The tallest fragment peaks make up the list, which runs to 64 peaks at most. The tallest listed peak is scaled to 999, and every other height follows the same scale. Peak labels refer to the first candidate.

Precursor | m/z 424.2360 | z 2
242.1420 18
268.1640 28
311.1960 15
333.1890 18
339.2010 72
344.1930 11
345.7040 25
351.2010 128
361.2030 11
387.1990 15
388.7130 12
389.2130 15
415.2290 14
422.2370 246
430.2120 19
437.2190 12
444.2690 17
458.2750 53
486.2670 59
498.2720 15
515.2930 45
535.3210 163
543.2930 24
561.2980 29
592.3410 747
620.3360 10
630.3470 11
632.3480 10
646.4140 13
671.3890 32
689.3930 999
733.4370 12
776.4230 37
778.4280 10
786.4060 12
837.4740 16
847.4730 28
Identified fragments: [(351.2010, "y3"), (422.2370, "y4"), (535.3210, "y5"), (268.1640, "y5++"), (592.3410, "y6"), (689.3930, "y7"), (776.4230, "y8"), (388.7130, "y8++"), (333.1890, "y3-H2O"), (415.2290, "parent-H2O++"), (339.2010, "internal PGIA"), (389.2130, "internal GIAF"), (486.2670, "internal PGIAF"), (543.2930, "internal PGIAFG")]
Plausible peptides: {"ASPGIAFGK": "99%"}
Formula: C39H62N10O11
Theoretical neutral mass: 846.4600 Da
Error: -3.0 ppm
Matched intensity: 85%
Cleavages seen: 6 of 8
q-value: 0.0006
Neutral mass: 846.457 Da
Stretches of unproven order: F7-K9

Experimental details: Proteins were proteolysed with trypsin. The data come from timsTOF Pro.